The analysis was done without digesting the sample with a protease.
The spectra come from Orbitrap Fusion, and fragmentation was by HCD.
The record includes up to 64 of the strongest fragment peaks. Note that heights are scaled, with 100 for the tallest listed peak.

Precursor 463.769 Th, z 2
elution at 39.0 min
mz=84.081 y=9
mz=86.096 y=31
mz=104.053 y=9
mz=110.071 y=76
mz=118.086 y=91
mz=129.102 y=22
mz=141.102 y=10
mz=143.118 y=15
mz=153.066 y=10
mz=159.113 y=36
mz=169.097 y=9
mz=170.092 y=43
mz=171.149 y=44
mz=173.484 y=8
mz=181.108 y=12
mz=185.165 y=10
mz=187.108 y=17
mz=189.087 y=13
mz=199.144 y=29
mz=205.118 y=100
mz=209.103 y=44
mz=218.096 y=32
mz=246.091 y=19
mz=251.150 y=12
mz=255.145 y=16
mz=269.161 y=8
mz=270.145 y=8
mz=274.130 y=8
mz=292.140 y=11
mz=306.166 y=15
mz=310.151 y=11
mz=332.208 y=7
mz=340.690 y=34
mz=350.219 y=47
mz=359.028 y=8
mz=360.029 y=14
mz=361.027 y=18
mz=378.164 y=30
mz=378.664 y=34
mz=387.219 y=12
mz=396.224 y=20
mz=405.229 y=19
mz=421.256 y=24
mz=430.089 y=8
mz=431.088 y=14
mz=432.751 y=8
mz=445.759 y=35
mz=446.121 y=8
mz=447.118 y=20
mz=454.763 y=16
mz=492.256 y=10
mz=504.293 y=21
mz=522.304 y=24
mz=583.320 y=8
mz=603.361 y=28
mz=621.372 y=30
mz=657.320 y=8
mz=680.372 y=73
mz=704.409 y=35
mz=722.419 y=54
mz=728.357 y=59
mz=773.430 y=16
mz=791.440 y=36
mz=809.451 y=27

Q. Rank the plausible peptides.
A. VIHATVTSV, very strong, 99%

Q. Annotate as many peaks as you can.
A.
86.096: imm(L/I)
110.071: imm(H)
118.086: y1
181.108: int(HA-CO)
185.165: a2
187.108: y2-H2O
189.087: int(TS)
205.118: y2
209.103: int(HA)
251.150: int(IH)
292.140: int(HAT-H2O)
306.166: y3
310.151: int(HAT)
332.208: b3-H2O
350.219: b3
387.219: y4-H2O
396.224: b8-H2O²⁺
421.256: b4
454.763: p-H2O²⁺
504.293: b5-H2O
522.304: b5
603.361: b6-H2O
621.372: b6
704.409: b7-H2O
722.419: b7
791.440: b8-H2O
809.451: b8